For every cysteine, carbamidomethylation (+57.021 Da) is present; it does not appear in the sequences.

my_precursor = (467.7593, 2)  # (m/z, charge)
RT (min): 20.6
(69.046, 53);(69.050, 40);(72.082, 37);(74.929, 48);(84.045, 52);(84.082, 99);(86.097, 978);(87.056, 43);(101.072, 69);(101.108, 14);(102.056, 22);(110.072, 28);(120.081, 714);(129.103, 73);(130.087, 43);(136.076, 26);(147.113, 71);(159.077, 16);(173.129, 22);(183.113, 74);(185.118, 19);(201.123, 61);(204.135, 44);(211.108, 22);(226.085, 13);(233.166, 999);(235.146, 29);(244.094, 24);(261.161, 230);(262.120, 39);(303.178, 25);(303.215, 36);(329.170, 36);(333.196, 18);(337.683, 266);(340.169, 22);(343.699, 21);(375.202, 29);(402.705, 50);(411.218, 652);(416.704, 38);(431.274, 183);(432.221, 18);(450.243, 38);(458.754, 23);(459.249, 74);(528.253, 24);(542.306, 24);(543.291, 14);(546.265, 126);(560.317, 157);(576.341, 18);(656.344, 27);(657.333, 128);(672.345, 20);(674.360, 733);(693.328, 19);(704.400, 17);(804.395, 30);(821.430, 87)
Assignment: LFNEQRK [99%]
Error: +0.9 ppm
Explained intensity: 87%
Bond coverage: 6 of 6
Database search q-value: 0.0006
Observed mass: 933.504 Da
Residues whose order the peaks leave open: none
Identified fragments: 147.11 = y1, 303.22 = y2, 431.27 = y3, 560.32 = y4, 674.36 = y5, 337.68 = y5 2+, 821.43 = y6, 411.22 = y6 2+, 261.16 = b2, 375.20 = b3, 129.10 = y1-H2O, 130.09 = y1-NH3, 542.31 = y4-H2O, 543.29 = y4-NH3, 656.34 = y5-H2O, 657.33 = y5-NH3, 329.17 = y5-NH3 2+, 804.40 = y6-NH3, 402.71 = y6-NH3 2+, 233.17 = a2, 458.75 = precursor-H2O 2+, 459.25 = precursor-NH3 2+, 226.09 = internal NE-H2O, 244.09 = internal NE, 262.12 = internal FN, 528.25 = internal NEQR, 84.05 = immonium E-H2O, 84.08 = immonium K-NH3, 86.10 = immonium L/I, 87.06 = immonium N, 101.07 = immonium Q, 101.11 = immonium K, 102.06 = immonium E, 120.08 = immonium F

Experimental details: The specimen is from Mus musculus. The sample: material: primary hepatocytes; genotype: liver-specific Cluh knockout. Proteolytic enzyme: trypsin. The mass spectrometer used was Q Exactive, with HCD as the fragmentation method.